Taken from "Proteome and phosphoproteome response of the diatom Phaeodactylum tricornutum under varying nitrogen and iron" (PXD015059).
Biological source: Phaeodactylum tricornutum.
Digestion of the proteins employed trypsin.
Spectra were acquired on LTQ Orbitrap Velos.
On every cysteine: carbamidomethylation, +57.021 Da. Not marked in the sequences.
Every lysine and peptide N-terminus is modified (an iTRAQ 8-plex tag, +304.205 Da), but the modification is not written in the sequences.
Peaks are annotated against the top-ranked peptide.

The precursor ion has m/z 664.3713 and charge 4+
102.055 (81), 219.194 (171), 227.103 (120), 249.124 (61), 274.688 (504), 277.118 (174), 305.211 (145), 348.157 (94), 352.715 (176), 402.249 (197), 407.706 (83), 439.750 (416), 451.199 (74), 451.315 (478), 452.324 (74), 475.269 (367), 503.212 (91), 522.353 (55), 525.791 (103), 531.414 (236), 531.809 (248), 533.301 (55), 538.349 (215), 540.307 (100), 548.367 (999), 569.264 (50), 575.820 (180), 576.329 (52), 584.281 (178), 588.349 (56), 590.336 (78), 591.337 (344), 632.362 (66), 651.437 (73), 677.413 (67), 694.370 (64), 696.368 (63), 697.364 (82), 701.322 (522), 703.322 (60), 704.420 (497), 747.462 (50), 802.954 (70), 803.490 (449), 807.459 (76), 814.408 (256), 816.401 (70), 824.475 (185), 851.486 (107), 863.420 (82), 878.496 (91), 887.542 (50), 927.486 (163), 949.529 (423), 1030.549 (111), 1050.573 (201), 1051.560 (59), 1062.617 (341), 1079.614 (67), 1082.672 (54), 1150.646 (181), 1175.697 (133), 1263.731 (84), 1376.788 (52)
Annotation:
* 451.315 = y1 +K
* 548.367 = y2 +P
* 274.688 = y2++
* 677.413 = y3 +E
* 824.475 = y4 +F
* 1050.573 = y6 +PE
* 525.791 = y6++
* 696.368 = y9++ +LNN
* 591.337 = b3 +TGQ
* 704.420 = b4 +L
* 803.490 = b5 +V
* 1079.614 = b7 +FE
* 1150.646 = b8 +A
* 1263.731 = b9 +L
* 1376.788 = b10 +L
* 807.459 = y4-NH3
* 348.157 = int(FEA)
* 503.212 = int(PEFE)
* 102.055 = E immonium
* 305.211 = cleaved tag
Interpretation: TGQLVFEALLNNPEFEPK (confidence 99%)
Chemical formula: C108[13C]14H192N28[15N]2O35 | Monoisotopic mass: 2653.4577 Da | Explained intensity: 43% | Backbone bonds with an ion: 12 of 17 | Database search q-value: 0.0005 | Protein: NAD(P)-binding domain-containing protein (PHATR_18769, B5Y5M0) | Position in protein: 53-70 | Species: Phaeodactylum tricornutum | Observed mass: 2653.456 Da | Residues whose order the peaks leave open: T1-Q3, F6-E7, P13-E14